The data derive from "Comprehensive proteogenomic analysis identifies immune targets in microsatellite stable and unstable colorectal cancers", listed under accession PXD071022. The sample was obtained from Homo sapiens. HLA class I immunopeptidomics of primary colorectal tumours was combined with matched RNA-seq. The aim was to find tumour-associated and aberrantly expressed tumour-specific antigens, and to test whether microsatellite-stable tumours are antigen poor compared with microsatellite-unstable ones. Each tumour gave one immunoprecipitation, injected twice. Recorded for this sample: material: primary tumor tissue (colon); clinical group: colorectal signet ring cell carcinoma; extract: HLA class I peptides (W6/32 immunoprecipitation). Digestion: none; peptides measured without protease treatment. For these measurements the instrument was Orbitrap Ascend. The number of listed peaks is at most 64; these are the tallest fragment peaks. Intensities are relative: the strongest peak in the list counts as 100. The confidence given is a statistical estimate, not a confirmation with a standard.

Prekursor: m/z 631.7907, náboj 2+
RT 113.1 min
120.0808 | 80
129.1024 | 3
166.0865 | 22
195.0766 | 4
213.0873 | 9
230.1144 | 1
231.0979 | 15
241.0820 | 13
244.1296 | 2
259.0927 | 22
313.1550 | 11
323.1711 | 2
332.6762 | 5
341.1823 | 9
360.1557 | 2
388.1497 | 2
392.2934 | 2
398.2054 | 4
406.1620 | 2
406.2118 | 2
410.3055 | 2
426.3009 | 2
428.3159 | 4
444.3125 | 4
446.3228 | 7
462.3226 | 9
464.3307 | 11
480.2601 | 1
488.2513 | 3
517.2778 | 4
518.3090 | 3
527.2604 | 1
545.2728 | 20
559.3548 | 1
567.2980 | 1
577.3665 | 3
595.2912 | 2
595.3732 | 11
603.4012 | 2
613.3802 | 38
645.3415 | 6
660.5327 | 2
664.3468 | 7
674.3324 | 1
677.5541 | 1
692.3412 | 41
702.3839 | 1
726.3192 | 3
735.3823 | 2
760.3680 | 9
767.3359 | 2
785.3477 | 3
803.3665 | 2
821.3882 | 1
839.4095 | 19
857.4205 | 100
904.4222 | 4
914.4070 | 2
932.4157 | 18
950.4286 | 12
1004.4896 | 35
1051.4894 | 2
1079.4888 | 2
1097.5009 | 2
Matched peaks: y1 +F 166.0865 | y2 +F 313.1550 | y5 +KGF 645.3415 | y5++ 323.1711 | y6 +D 760.3680 | y7 +P 857.4205 | y8 +F 1004.4896 | b2 +EE 259.0927 | b3 +F 406.1620 | b7 803.3665 | b8 +F 950.4286 | b9 +F 1097.5009 | y7-H2O 839.4095 | b2-H2O 241.0820 | b3-H2O 388.1497 | b7-H2O 785.3477 | b8-H2O 932.4157 | b9-H2O 1079.4888 | a2 231.0979 | internal PD 213.0873 | internal DK 244.1296 | internal PDK 341.1823 | internal FPD 360.1557 | internal PDKG 398.2054 | internal KGFF 480.2601 | internal FPDK 488.2513 | internal PDKGF 545.2728 | internal PDKGFF 692.3412 | imm(F) 120.0808
First choice: EEFPDKGFFF (prob. 99%)
Elemental formula: C63H79N11O17; Theoretical neutral mass: 1261.5655 Da; Backbone bonds with an ion: 7 of 9; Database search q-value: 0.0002; Source protein: Metalloprotease TIKI1 (TRABD2A, Q86V40); Residues: 317-326; Measured neutral mass: 1261.567 Da; Residues whose order the peaks leave open: K6-G7